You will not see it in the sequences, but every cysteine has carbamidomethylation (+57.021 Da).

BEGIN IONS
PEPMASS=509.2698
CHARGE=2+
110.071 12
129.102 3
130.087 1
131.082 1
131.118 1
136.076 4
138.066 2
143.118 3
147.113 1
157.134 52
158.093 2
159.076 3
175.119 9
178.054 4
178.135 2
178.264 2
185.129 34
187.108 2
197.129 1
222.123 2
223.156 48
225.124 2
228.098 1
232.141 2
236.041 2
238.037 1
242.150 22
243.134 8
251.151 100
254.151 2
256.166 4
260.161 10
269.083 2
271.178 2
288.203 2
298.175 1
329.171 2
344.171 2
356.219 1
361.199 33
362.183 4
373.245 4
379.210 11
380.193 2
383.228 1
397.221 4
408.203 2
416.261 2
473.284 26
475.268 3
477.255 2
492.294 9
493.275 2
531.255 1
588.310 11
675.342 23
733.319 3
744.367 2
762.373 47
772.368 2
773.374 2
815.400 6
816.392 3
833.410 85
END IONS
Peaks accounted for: y8+ = 833.410, a2+ = 157.134, y7+ = 762.373, b2+ = 185.129, y4+ = 473.284, y6+ = 675.342, int. QL = 242.150, y5+ = 588.310, y1+ = 175.119, y8-H2O+ = 815.400, b3+ = 256.166, y8-NH3+ = 816.392, int. AS = 159.076, y2+ = 288.203, y2-NH3+ = 271.178, y6-H2O++ = 329.171, y3+ = 416.261, y1-NH3+ = 158.093, y7-H2O+ = 744.367, y8-H2O++ = 408.203, int. AS-CO = 131.082
Likeliest peptide: ALASSDGQLR
Confidence: 99%
Modifications: none
Theoretical neutral mass: 1016.5251 Da
Precursor mass error: -0.0 ppm
Intensity explained: 53%
Protein: WD repeat-containing protein 43 (Wdr43, Q6ZQL4)
Observed mass: 1016.525 Da
Termini: one end was not made by the enzyme
Order not shown by the fragments: A1-L2

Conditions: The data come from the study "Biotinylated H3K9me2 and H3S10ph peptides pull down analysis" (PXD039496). In terms of species, the sample is from Mus musculus. Experimental condition: strain: EGFP-SSC cell line; material: spermatogonial stem cell lysate; treatment: H3S10ph peptide bait; time: 48 h differentiation co-culture; extract: biotin-streptavidin peptide pull-down, on-bead digest. Proteolytic enzyme: trypsin. Acquisition instrument: Orbitrap Fusion Lumos. These are deconvoluted peaks, so an ion of higher charge, the precursor included, can appear at its 1+ m/z.